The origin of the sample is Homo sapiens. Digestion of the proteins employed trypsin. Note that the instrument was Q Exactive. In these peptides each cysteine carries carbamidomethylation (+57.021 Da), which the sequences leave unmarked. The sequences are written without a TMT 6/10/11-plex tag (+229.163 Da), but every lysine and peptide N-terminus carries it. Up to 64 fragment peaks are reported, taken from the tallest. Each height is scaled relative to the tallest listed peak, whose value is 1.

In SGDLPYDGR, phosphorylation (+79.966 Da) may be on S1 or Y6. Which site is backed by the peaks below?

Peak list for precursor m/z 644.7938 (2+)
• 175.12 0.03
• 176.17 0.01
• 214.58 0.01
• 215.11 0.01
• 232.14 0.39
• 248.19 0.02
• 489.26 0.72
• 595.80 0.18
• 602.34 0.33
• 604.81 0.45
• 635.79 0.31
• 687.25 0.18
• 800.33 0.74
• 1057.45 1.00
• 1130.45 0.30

It sits on Y6: SGDLPY(+79.97)DGR. Placement on Y6 fits b3+ at 489.26, b4+ at 602.34 and y6+ at 800.33; placement on S1 does not.

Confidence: 0.98
Ion assignments: y1+ at 175.12, y2+ at 232.14, y5+ at 687.25, y6+ at 800.33, b3+ at 489.26, b4+ at 602.34, b7+ at 1057.45, y2-NH3+ at 215.11, parent-H3PO4++ at 595.80, parent-H2O++ at 635.79